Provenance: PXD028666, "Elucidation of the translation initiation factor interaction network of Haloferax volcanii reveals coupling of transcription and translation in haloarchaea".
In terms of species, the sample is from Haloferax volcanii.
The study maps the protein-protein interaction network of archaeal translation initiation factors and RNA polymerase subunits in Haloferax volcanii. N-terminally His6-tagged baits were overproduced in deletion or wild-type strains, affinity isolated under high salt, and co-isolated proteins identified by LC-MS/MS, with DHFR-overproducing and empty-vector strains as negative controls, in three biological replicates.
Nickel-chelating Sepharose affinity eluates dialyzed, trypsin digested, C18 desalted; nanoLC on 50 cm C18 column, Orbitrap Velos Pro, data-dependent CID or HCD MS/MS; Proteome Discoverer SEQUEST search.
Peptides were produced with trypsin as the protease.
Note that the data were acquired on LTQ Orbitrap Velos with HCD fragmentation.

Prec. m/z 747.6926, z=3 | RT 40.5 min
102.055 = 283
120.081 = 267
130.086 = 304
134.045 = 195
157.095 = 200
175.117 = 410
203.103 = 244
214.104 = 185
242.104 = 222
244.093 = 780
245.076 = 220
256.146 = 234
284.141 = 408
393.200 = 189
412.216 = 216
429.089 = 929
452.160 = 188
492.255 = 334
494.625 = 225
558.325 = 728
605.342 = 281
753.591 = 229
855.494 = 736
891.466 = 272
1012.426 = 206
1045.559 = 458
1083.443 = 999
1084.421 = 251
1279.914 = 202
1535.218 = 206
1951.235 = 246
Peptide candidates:
- TTFESMRDDLPGSAQIVMSR, probability 90%
Mods: none; Mass error: -0.3 ppm; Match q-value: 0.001; Source protein: Dihydrofolate reductase HdrA (hdrA, P15093); Species: Haloferax volcanii; Stretches of unproven order: F3-D9, P11-G12, S13-Q15, V17-S19
Peak labels: imm. E at 102.055 | imm. F at 120.081 | y_1 at 175.117 | b_2 at 203.103 | y_4 at 492.255 | y_5 at 605.342 | y_8 at 891.466 | y_10 at 1045.559 | b_9 at 1083.443